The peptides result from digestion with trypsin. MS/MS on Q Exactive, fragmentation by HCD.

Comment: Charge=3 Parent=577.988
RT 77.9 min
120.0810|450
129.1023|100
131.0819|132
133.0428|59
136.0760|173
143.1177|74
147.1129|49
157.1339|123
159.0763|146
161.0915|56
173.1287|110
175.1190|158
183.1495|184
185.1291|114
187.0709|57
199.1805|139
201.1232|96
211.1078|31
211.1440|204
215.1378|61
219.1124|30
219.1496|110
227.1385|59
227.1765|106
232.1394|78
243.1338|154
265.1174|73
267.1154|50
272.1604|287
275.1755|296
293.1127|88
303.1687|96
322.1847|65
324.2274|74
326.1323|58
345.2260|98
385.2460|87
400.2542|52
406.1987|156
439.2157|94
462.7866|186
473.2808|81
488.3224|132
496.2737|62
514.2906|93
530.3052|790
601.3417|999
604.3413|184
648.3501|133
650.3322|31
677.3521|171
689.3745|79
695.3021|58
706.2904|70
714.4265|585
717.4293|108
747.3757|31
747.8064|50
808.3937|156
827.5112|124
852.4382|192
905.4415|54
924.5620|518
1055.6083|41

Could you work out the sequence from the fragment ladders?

With m/z 577.988 and charge 3+, the precursor has a neutral mass of 1730.942 Da.

Take water plus a proton (19.018) as the start and read the y series from the C-terminus:
y1 175.1190: +156.1012 = R
y2 232.1394: +57.0204 = G
y3 345.2260: +113.0866 = L/I
y4 473.2808: +128.0548 = Q
y5 530.3052: +57.0244 = G
y6 601.3417: +71.0365 = A
y7 714.4265: +113.0848 = L/I
y8 827.5112: +113.0847 = L/I
y9 924.5620: +97.0508 = P
y10 1055.6083: +131.0463 = M
Going from the last y ion to the whole peptide (MH+): 676.34 = residues left unassigned

b series from the N-terminal end, starting value H+ (1.007):
b2 159.0763: +158.0690 = a gap, perhaps A + S, or G + T
b3 272.1604: +113.0841 = L/I
b4 385.2460: +113.0856 = L/I
b5 514.2906: +129.0446 = E
b6 677.3521: +163.0615 = Y
b7 808.3937: +131.0416 = M
b8 905.4415: +97.0478 = P

Sequence with mass gaps: {158.0690}LLEYMPLLAGQLGR. L is written for L/I.

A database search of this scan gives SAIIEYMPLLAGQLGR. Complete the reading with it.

SA accounts for the 158.0690 gap (calc. 158.069).
The peptide's calculated mass is 1730.939 Da.

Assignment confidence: 99%
Labelled peaks: a2 = 131.0819 | Imm-Y = 136.0760 | int AI-CO = 157.1339 | b2 = 159.0763 | y1 = 175.1190 | int PL-CO = 183.1495 | int AI = 185.1291 | int II-CO = 199.1805 | int PL = 211.1440 | int IE-CO = 215.1378 | int II = 227.1765 | y2 = 232.1394 | int IE = 243.1338 | int EY-CO = 265.1174 | b3 = 272.1604 | int EY = 293.1127 | int PLL = 324.2274 | y3 = 345.2260 | b4 = 385.2460 | int IEY = 406.1987 | y9²⁺ = 462.7866 | y4 = 473.2808 | b5-H2O = 496.2737 | b5 = 514.2906 | y5 = 530.3052 | y6 = 601.3417 | b6 = 677.3521 | y7 = 714.4265 | b7 = 808.3937 | y8 = 827.5112 | b8 = 905.4415 | y9 = 924.5620 | y10 = 1055.6083